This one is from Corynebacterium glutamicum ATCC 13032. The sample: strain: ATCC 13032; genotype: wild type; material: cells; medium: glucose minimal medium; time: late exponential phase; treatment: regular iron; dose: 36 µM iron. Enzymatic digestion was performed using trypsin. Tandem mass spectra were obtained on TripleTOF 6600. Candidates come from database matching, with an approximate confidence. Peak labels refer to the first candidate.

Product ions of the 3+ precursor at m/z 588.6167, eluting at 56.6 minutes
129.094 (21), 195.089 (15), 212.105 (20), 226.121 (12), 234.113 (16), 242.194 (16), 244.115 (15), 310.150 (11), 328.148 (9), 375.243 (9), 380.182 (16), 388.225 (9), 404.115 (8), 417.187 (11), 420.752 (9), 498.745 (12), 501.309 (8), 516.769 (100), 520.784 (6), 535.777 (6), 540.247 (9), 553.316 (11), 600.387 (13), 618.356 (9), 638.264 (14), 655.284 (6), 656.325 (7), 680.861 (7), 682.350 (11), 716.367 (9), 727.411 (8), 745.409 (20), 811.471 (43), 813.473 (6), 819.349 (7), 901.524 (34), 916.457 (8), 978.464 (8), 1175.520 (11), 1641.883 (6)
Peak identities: y4 (388.225), y5 (501.309), y6 (600.387), y8 (811.471)
What it could be:
1) NEYESMQAPNVIGGVR - very likely
Mods: none | Calculated mass: 1762.8308 Da | Mass error: -1.5 ppm | Taxon: Corynebacterium glutamicum | Precursor neutral mass: 1762.828 Da | Order not shown by the fragments: N1-A8, P9-N10, G13-R16